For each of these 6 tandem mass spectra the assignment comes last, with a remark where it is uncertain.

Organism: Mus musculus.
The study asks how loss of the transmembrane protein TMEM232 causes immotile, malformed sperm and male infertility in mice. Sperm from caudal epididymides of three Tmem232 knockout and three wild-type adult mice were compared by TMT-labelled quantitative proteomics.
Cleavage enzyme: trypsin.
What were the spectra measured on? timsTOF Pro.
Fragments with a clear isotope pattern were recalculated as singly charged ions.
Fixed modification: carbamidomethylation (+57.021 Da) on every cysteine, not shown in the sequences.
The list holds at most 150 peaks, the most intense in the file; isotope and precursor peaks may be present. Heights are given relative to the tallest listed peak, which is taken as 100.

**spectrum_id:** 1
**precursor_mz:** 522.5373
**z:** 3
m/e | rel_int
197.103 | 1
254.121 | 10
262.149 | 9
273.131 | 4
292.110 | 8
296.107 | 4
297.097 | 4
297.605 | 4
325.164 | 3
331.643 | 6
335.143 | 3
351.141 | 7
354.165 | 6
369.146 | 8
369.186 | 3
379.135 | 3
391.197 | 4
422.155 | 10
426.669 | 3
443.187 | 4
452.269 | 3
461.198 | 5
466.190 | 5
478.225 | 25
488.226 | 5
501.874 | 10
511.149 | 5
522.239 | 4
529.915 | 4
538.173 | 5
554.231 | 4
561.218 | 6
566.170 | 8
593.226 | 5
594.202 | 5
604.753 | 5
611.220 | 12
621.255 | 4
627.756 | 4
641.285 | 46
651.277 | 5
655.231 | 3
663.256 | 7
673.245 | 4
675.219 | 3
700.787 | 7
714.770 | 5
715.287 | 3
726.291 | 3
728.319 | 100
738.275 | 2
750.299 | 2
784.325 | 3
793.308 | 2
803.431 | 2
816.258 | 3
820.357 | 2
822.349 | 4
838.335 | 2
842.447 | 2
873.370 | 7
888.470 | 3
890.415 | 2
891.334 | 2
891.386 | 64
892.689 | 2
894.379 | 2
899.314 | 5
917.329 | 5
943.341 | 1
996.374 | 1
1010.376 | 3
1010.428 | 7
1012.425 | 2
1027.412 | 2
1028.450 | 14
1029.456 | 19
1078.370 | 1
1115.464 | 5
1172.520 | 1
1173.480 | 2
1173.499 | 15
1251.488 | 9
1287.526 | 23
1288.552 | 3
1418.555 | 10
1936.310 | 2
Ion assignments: 262.149 is y2 +SR | 391.197 is y3 +E | 478.225 is y4 +S | 641.285 is y5 +Y | 728.319 is y6 +S | 891.386 is y7 +Y | 1028.450 is y8 +H | 1115.464 is y9 +S | 1287.526 is y11 +N[Deamidated]G | 1418.555 is y12 +M | 538.173 is b5 | 675.219 is b6 +H | 461.198 is y4-17 | 873.370 is y7-18 | 1010.428 is y8-18 | 700.787 is y12-18^2 | 611.220 is b6-64
Assignment: M[Oxidation]MN[Deamidated]GSHYSYSESR
Posterior probability: 65%
Next best: MM[Oxidation]N[Deamidated]GSHYSYSESR [25%]
These differ only in where the modification sits.

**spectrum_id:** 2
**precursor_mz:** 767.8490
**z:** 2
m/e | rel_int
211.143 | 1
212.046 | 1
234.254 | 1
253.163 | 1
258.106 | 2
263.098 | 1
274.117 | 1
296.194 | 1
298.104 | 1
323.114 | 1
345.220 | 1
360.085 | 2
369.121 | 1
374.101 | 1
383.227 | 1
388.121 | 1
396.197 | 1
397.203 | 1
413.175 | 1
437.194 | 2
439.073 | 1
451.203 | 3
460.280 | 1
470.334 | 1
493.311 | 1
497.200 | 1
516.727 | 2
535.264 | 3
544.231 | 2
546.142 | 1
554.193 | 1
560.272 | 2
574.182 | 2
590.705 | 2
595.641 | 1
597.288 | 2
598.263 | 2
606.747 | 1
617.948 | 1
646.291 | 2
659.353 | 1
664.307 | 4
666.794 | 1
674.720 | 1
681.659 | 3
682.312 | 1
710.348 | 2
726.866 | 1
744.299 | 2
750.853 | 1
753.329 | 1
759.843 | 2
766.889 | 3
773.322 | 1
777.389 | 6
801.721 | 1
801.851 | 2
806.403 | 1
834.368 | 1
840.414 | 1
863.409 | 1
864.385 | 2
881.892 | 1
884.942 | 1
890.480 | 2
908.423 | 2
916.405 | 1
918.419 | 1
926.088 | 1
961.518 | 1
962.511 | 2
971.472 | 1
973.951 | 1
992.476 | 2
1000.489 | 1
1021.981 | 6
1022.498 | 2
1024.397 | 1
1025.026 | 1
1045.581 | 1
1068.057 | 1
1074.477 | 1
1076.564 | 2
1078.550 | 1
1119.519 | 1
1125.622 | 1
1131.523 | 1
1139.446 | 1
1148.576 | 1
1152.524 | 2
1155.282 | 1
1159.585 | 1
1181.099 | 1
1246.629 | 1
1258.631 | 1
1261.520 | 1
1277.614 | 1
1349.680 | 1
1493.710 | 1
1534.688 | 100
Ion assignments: 535.264 is y4 | 664.307 is y5 +E | 777.389 is y6 +I | 890.480 is y7 +L | 961.518 is y8 +A | 1076.564 is y9 +D | 1258.631 is y11 +E[Dehydrated]A | 388.121 is b3 +M[Oxidation]EE[Dehydrated] | 574.182 is b5 +AD | 646.291 is y5-18 | 1534.688 is prec
Assignment: M[Oxidation]EE[Dehydrated]ADALIESLCR
Posterior probability: 20%
Next best: M[Oxidation]E[Dehydrated]EADALIESLCR [10%]; M[Oxidation]EEAD[Dehydrated]ALIESLCR [5%]; something else [65%]
These differ only in where the modification sits.

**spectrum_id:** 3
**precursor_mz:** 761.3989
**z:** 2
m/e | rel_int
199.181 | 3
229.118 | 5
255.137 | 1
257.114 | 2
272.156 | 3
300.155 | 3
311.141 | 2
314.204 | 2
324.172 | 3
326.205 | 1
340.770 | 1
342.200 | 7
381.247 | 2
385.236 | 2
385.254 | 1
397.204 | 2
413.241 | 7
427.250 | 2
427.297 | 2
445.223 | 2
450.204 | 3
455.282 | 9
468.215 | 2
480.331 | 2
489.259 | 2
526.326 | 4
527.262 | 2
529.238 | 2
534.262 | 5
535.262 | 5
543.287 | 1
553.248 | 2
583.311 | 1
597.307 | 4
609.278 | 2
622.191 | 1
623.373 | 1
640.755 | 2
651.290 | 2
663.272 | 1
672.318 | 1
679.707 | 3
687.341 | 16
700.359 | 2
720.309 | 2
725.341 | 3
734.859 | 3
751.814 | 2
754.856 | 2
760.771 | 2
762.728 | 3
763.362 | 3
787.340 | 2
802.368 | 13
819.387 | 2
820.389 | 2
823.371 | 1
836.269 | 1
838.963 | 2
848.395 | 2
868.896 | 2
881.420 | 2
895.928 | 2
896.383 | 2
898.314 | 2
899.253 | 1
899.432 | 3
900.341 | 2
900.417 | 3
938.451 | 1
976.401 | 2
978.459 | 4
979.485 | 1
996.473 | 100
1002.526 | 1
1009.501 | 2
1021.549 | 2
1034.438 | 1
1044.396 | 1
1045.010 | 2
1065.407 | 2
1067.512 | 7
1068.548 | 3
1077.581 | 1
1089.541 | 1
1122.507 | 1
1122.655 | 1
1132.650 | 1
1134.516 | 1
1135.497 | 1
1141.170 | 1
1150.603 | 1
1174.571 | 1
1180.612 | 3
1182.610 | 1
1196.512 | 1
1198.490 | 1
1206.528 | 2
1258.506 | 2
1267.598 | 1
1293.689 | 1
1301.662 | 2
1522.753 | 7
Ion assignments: no ion series assigned
Assignment: unassigned

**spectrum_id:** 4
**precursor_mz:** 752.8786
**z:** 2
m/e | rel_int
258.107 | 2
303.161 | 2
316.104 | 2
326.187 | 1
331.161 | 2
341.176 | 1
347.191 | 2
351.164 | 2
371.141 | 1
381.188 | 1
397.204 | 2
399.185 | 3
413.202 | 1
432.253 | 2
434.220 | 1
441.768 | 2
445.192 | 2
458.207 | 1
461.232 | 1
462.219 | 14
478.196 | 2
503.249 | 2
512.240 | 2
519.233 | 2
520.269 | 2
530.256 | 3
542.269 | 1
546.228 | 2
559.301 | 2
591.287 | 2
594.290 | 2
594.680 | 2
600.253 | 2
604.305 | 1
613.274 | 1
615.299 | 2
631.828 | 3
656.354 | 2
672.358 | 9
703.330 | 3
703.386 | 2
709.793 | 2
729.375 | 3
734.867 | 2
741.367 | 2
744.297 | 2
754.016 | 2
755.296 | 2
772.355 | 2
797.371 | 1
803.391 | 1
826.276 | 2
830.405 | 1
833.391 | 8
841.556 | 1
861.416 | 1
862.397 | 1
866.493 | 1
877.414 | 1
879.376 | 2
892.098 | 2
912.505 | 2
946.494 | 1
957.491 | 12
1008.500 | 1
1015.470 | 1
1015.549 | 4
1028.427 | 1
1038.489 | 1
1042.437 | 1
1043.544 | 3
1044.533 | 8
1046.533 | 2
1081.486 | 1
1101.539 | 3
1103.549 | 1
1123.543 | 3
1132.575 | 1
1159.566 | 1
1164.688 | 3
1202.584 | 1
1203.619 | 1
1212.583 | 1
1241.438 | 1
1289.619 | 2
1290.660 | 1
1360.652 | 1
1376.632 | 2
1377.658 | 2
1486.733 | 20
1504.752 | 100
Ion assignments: 347.191 is y3 +AEK | 462.219 is y4 +N[Deamidated] | 672.358 is y6 +PI | 957.491 is y9 +PTS | 1044.533 is y10 +S | 1101.539 is y11 +G | 1202.584 is y12 +T | 1289.619 is y13 +S | 1376.632 is y14 +S | 303.161 is b3 +KSS | 461.232 is b5 +TG | 833.391 is b9 | 1043.544 is b11 +PI | 615.299 is b13^2 +N[Deamidated]A | 445.192 is y4-17 | 741.367 is y7-18 | 542.269 is y11-18^2 | 530.256 is b6-18 | 1212.583 is b13-17 | 1504.752 is prec | 397.204 is internal PIN[Deamidated]A | 413.202 is internal SPIN[Deamidated]
Assignment: KSSTGSPTSPIN[Deamidated]AEK
Posterior probability: 98%
Formula: C62H105N17O26
Matched intensity: 57%

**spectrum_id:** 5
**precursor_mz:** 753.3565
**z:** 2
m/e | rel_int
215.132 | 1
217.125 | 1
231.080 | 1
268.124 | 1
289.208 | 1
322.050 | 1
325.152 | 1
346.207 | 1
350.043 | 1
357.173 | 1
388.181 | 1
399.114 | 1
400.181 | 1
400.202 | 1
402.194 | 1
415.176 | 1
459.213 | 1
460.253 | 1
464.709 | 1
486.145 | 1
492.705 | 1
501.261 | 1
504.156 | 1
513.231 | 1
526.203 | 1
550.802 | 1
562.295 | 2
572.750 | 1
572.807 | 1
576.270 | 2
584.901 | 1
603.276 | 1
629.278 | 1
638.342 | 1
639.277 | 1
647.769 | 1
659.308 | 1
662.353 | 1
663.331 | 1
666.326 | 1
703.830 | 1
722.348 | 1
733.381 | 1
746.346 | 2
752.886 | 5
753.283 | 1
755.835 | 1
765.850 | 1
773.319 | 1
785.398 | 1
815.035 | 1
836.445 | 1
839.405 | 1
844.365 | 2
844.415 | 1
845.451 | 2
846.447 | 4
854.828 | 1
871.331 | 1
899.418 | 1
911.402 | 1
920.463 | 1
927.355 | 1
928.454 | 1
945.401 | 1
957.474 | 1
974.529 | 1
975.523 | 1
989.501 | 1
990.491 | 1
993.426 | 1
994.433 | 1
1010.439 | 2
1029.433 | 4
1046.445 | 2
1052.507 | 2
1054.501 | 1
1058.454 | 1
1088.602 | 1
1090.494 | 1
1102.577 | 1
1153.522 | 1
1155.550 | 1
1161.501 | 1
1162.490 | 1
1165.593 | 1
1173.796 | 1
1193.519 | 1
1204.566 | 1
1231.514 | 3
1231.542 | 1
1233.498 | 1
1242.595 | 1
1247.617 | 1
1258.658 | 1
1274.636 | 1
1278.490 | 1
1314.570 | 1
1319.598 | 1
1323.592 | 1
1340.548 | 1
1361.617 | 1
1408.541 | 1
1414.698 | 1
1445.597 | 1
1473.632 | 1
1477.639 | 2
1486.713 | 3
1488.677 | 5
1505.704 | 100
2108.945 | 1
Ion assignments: 346.207 is y3 +AQK | 460.253 is y4 +N | 662.353 is y6 +TT | 733.381 is y7 +A | 974.529 is y9 +IQ | 773.319 is b6 | 844.365 is b7 +A | 945.401 is b8 +T | 1046.445 is b9 +T | 1231.542 is b11 +NA | 844.415 is y8-17 | 1029.433 is b9-17 | 1505.704 is prec
Assignment: M[Oxidation]EWS[Dehydrated]IQATTNAQK
Posterior probability: 15%
Next best: M[Oxidation]E[Dehydrated]WSIQATTNAQK [15%]; ME[Dehydrated]W[Oxidation]SIQATTNAQK [5%]; something else [65%]
These differ only in where the modification sits.

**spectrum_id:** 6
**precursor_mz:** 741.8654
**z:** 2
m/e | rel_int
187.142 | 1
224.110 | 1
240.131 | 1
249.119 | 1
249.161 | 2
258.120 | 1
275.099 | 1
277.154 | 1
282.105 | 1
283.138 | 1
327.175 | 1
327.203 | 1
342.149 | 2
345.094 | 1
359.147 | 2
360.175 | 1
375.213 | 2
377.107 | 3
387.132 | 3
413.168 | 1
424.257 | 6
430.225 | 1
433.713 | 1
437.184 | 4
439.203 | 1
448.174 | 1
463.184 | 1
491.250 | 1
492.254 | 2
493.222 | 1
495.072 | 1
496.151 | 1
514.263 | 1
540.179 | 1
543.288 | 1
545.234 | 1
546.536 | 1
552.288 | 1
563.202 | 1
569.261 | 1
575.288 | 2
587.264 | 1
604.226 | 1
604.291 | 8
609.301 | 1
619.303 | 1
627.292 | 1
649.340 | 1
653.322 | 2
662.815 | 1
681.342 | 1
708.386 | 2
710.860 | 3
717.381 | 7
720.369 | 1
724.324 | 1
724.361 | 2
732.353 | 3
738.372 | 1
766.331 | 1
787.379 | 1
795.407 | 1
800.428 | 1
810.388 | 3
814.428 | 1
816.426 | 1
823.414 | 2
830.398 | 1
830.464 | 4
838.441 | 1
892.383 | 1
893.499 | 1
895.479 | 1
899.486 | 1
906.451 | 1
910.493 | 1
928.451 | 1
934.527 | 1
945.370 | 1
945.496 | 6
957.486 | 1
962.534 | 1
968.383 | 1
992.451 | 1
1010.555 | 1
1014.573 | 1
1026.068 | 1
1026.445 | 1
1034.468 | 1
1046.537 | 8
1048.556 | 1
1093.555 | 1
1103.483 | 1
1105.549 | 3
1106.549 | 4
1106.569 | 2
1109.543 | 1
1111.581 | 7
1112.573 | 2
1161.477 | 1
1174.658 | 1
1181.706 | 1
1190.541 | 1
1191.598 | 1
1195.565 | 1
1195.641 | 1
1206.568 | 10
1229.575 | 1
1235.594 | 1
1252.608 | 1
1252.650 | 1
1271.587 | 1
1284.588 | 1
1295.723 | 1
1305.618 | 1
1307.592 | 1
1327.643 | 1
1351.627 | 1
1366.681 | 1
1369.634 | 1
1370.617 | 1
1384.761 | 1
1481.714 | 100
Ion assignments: 604.291 is y5 | 717.381 is y6 +L | 830.464 is y7 +L | 945.496 is y8 +D | 1046.537 is y9 +T | 1206.568 is y10 +C | 1369.634 is y11 +Y | 277.154 is b2 +IY | 437.184 is b3 +C | 766.331 is b6 +TDL | 587.264 is y5-17 | 928.451 is y8-17 | 1351.627 is y11-18 | 249.161 is a2 | 540.179 is internal YCTD
Assignment: IYCTDLLNN[Deamidated]DLK
Posterior probability: 50%
Next best: IYCTDLLN[Deamidated]NDLK [45%]
These differ only in where the modification sits.